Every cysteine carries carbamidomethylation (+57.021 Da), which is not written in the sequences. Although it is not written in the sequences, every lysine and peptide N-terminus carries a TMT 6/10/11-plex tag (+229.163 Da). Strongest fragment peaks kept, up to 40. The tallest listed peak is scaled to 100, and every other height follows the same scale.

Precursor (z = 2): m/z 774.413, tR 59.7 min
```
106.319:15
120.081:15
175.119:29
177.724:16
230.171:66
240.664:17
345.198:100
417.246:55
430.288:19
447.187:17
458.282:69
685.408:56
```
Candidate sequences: {"DLINPSFDLER": 0.99}
Molecular formula: C66[13C]4H111N16[15N]O22 | Share of listed intensity explained: 90% | Bonds covered: 5 of 10 | From protein: 40S ribosomal protein S27 (rps27l, Q24JV7) | Observed mass: 1546.811 Da | Order not fixed by the main ion series: I3-N4, P5-D8, L9-E10
Fragment matches:
y1	175.119
y3	417.246
b1	345.198
b2	458.282
b4	685.408
a2	430.288
int(PSFD)	447.187
Imm-F	120.081
intact tag	230.171

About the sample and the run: The sample is from Danio rerio. Proteins were proteolysed with trypsin. MS used: Q Exactive.